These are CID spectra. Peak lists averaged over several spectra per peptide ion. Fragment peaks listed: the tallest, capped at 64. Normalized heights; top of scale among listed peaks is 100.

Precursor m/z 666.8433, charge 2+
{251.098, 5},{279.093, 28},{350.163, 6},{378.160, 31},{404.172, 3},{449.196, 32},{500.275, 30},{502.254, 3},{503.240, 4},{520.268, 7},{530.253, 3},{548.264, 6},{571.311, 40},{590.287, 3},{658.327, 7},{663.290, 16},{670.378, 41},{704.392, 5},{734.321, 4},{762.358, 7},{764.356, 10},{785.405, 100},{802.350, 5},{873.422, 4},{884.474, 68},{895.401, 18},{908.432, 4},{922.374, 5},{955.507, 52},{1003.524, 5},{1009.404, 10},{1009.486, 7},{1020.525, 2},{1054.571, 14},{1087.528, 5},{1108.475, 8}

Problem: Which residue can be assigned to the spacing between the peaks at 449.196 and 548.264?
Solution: Delta = 99.068; match: valine (V) (residue mass 99.068).

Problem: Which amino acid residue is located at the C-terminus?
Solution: Arginine, symbol R.

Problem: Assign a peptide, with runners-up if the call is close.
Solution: YDVAVDVAPEVR (99%)

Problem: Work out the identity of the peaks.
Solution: 251.098 a2, 279.093 b2, 350.163 a3, 378.160 b3, 449.196 b4, 500.275 y4, 520.268 a5, 530.253 b5-H2O, 548.264 b5, 571.311 y5, 658.327 parent-NH3++, 663.290 b6, 670.378 y6, 762.358 b7, 785.405 y7, 884.474 y8, 955.507 y9, 1054.571 y10

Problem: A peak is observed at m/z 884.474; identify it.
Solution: For m/z 884.474, the assignment is y8: the last 8 residues (VDVAPEVR), charge 1+.

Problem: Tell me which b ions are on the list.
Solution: b2, b3, b4, b5, b6 and b7.